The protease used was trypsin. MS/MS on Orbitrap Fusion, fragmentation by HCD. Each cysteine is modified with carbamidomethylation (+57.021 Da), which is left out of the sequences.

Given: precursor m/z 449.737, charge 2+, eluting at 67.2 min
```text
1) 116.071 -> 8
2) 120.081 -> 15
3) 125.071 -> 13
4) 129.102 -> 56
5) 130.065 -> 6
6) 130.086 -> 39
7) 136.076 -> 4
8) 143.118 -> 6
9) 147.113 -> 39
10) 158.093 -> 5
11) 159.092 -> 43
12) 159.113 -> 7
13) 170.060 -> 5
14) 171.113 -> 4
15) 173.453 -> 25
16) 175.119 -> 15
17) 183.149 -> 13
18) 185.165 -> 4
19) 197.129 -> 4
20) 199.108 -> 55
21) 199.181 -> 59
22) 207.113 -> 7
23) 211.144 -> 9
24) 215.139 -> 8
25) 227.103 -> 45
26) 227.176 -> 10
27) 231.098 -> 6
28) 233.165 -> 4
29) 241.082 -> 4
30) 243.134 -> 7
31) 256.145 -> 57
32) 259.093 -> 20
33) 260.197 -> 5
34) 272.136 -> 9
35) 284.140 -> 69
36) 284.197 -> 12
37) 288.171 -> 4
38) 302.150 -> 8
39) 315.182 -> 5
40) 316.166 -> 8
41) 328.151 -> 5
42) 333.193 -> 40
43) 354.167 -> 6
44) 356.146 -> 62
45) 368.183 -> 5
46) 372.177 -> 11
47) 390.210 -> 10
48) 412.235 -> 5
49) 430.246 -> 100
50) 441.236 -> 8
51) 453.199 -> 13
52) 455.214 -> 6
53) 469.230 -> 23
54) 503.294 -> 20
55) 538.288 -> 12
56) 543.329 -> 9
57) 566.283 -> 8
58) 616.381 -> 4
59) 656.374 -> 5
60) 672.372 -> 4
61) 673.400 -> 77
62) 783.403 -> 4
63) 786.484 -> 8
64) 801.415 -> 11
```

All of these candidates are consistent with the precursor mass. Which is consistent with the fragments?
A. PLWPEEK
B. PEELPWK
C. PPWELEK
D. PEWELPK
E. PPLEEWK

B fits best. Matched b and y ions: 3 for A, 10 for B, 2 for C, 4 for D and 4 for E.

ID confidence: high
Ion assignments:
430.25,y3
284.14,int PW
356.15,b3
256.15,int PW-CO
129.10,y1-H2O
199.11,a2
227.10,b2
159.09,immonium W
333.19,y2
147.11,y1
130.09,y1-NH3
469.23,b4
259.09,int EE
183.15,int LP-CO
538.29,a5
372.18,int EEL
801.42,y6
543.33,y4
211.14,int LP
316.17,y2-NH3
566.28,b5
441.24,a4
215.14,int EL-CO
243.13,int EL
354.17,int EEL-H2O
231.10,int EE-CO
315.18,y2-H2O
412.24,y3-H2O
328.15,a3
241.08,int EE-H2O
672.37,y5
783.40,y6-H2O